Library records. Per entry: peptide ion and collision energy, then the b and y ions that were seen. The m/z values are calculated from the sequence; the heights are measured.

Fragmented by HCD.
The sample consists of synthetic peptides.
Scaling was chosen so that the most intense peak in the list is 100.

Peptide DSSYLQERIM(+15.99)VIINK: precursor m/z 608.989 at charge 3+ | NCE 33
855.4664, 6 y14(2+);
811.9504, 43 y13(2+);
768.4343, 40 y12(2+);
733.4277, 8 y6;
686.9027, 100 y11(2+);
630.3607, 95 y10(2+);
586.3923, 5 y5;
566.3314, 35 y9(2+);
566.2457, 4 b5;
501.8101, 12 y8(2+);
487.3239, 8 y4;
453.1616, 6 b4;
374.2398, 36 y3;
290.0983, 13 b3;
261.1557, 64 y2;
244.1656, 8 y4(2+);
203.0663, 34 b2;
147.1128, 35 y1

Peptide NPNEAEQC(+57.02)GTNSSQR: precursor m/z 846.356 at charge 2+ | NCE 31
1480.6082, 22 y13;
1366.5652, 78 y12;
1237.5226, 89 y11;
1166.4855, 84 y10;
1037.4429, 87 y9;
909.3843, 100 y8;
789.3340, 91 y14(2+);
749.3536, 78 y7;
692.3322, 18 y6;
655.2682, 15 b6;
591.2845, 27 y5;
526.2256, 24 b5;
477.2416, 26 y4;
455.1958, 44 y8(2+);
455.1885, 44 b4;
390.2096, 19 y3;
326.1459, 16 b3;
303.1775, 10 y2;
212.1030, 53 b2;
175.1190, 22 y1

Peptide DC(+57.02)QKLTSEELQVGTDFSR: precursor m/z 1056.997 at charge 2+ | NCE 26
1709.8705, 8 y15;
1704.7745, 13 b15;
1589.7476, 5 b14;
1581.7755, 55 y14;
1468.6914, 100 y13;
1431.6785, 21 b12;
1367.6438, 56 y12;
1332.6100, 16 b11;
1280.6117, 23 y11;
1204.5514, 12 b10;
1151.5691, 27 y10;
1091.4674, 15 b9;
1022.5266, 26 y9;
999.4835, 52 y17(2+);
962.4247, 11 b8;
919.4681, 12 y16(2+);
909.4424, 29 y8;
855.4388, 27 y15(2+);
833.3822, 5 b7;
781.3839, 39 y7;
746.3502, 29 b6;
682.3155, 71 y6;
645.3025, 59 b5;
625.2940, 4 y5;
532.2184, 16 b4;
524.2463, 8 y4;
409.2194, 30 y3;
404.1234, 17 b3;
276.0649, 18 b2;
262.1510, 7 y2;
175.1190, 10 y1

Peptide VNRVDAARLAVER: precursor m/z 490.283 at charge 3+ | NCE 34
655.3522, 5 b6;
647.8649, 18 b12(2+);
628.3651, 1 y11(2+);
587.3511, 13 y5;
584.3151, 29 b5;
583.3436, 10 b11(2+);
550.3146, 13 y10(2+);
533.8094, 10 b10(2+);
500.7803, 11 y9(2+);
498.2909, 2 b9(2+);
474.2671, 18 y4;
469.2881, 1 b4;
443.2669, 100 y8(2+);
441.7488, 15 b8(2+);
407.7483, 2 y7(2+);
403.2299, 8 y3;
372.2298, 2 y6(2+);
370.2197, 6 b3;
328.1797, 1 b6(2+);
304.1616, 3 y2;
294.1792, 1 y5(2+);
292.6612, 1 b5(2+);
237.6372, 1 y4(2+);
214.1186, 3 b2;
175.1190, 38 y1

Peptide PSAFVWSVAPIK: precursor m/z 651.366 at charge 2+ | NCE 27
1204.6725, 29 y11;
1117.6405, 33 y10;
1046.6033, 29 y9;
945.4828, 15 b9;
899.5349, 45 y8;
800.4665, 100 y7;
688.3453, 10 b6;
614.3872, 29 y6;
502.2660, 44 b5;
428.2867, 27 y4;
403.1976, 49 b4;
357.2496, 39 y3;
260.1969, 12 y2;
256.1292, 48 b3;
185.0921, 35 b2;
147.1128, 59 y1

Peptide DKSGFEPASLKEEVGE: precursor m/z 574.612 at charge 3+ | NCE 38
1160.5946, 1 b11;
1058.5364, 2 y10;
1032.4996, 7 b10;
961.4836, 4 y9;
919.4156, 4 b9;
890.4465, 12 y8;
832.3835, 6 b8;
803.4146, 5 y7;
759.3777, 1 b14(2+);
709.8436, 3 b13(2+);
690.3304, 18 y6;
664.2937, 53 b6;
645.3223, 3 b12(2+);
562.2355, 2 y5;
535.2511, 21 b5;
529.7719, 3 y10(2+);
460.2114, 2 b9(2+);
433.1929, 2 y4;
402.2109, 2 y7(2+);
388.1827, 8 b4;
381.1768, 5 b7(2+);
332.6505, 5 b6(2+);
331.1612, 11 b3;
304.1503, 7 y3;
268.1292, 6 b5(2+);
244.1292, 27 b2;
205.0819, 100 y2;
148.0604, 95 y1

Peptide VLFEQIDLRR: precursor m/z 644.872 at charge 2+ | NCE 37
1114.6255, 11 b9;
1076.5847, 14 y8;
929.5163, 10 y7;
845.4404, 4 b7;
800.4737, 6 y6;
730.4134, 2 b6;
672.4152, 8 y5;
617.3293, 6 b5;
595.3380, 53 y9(2+);
559.3311, 15 y4;
538.7960, 64 y8(2+);
489.2708, 9 b4;
465.2618, 12 y7(2+);
444.3041, 54 y3;
400.7405, 32 y6(2+);
360.2282, 13 b3;
336.7112, 4 y5(2+);
331.2201, 4 y2;
213.1598, 84 b2;
175.1190, 100 y1

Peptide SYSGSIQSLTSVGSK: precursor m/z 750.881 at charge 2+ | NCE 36
1250.6587, 19 y13;
1163.6266, 13 y12;
1106.6052, 10 y11;
1019.5732, 18 y10;
906.4891, 46 y9;
778.4305, 85 y8;
691.3985, 31 y7;
595.2722, 1 b6;
578.3144, 74 y6;
477.2667, 70 y5;
395.1561, 3 b4;
390.2347, 43 y4;
338.1347, 14 b3;
291.1663, 100 y3;
251.1026, 79 b2;
234.1448, 20 y2;
147.1128, 17 y1

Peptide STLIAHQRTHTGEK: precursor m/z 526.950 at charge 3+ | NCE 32
1164.5868, 3 y10;
956.4908, 4 y8;
746.4050, 8 y13(2+);
716.8682, 6 b13(2+);
695.8811, 80 y12(2+);
639.3391, 100 y11(2+);
582.7971, 84 y10(2+);
571.2834, 4 y5;
547.2785, 27 y9(2+);
478.7491, 5 y8(2+);
434.2245, 17 y4;
333.1768, 8 y3;
302.1711, 7 b3;
276.1554, 4 y2;
189.0870, 21 b2;
147.1128, 31 y1

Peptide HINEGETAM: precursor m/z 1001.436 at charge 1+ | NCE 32
852.3846, 40 b8;
781.3475, 20 b7;
680.2998, 51 b6;
551.2573, 24 b5;
494.2358, 48 b4;
365.1932, 32 b3;
251.1503, 100 b2

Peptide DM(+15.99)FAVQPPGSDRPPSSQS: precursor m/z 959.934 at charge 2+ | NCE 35
1438.6921, 5 y14;
1339.6237, 10 y13;
1211.5651, 100 y12;
1114.5123, 16 y11;
1017.4596, 5 y10;
873.4061, 3 y8;
758.3792, 12 y7;
708.3021, 3 b6;
606.2862, 21 y12(2+);
602.2780, 11 y6;
580.2436, 16 b5;
557.7598, 6 y11(2+);
505.2253, 1 y5;
481.1751, 57 b4;
410.1380, 64 b3;
321.1405, 1 y3;
263.0696, 55 b2

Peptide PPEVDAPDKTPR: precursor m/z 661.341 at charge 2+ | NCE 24
1224.6219, 4 y11;
1127.5691, 5 y10;
998.5266, 10 y9;
949.4625, 3 b9;
899.4581, 13 y8;
821.3676, 47 b8;
784.4312, 31 y7;
713.3940, 13 y6;
612.8146, 100 y11(2+);
609.2878, 9 b6;
564.2882, 15 y10(2+);
538.2507, 27 b5;
501.3144, 51 y4;
423.2238, 8 b4;
324.1554, 11 b3;
175.1190, 2 y1

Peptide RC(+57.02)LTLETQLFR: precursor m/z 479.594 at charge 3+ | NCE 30
1002.5037, 5 b8;
906.5043, 8 y7;
874.4451, 5 b7;
793.4203, 47 y6;
773.3975, 61 b6;
664.3777, 93 y5;
644.3549, 90 b5;
563.3300, 55 y4;
531.2708, 100 b4;
504.2797, 5 y8(2+);
437.7262, 9 b7(2+);
435.2714, 83 y3;
430.2231, 27 b3;
387.2024, 2 b6(2+);
332.6925, 7 y5(2+);
322.1874, 49 y2;
317.1390, 16 b2;
266.1390, 19 b4(2+);
215.6152, 1 b3(2+);
175.1190, 30 y1

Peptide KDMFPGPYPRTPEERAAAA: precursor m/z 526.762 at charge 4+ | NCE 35
930.9567, 1 y17(2+);
915.4531, 1 y9;
814.4053, 3 y8;
791.9023, 5 y15(2+);
773.3651, 1 b7;
743.3759, 30 y14(2+);
717.3526, 1 y7;
714.8651, 57 y13(2+);
676.3123, 23 b6;
672.3317, 2 b18(3+);
666.3387, 26 y12(2+);
659.3159, 1 y18(3+);
648.6526, 2 b17(3+);
619.2908, 1 b5;
588.3100, 6 y6;
584.8071, 100 y11(2+);
577.2934, 1 y16(3+);
536.2807, 1 y10(2+);
528.2706, 5 y15(3+);
522.2381, 38 b4;
476.9125, 7 y13(3+);
459.2674, 1 y5;
375.1697, 7 b3;
338.6598, 1 b6(2+);
310.1490, 2 b5(2+);
244.1292, 10 b2;
232.1292, 1 y3;
161.0921, 4 y2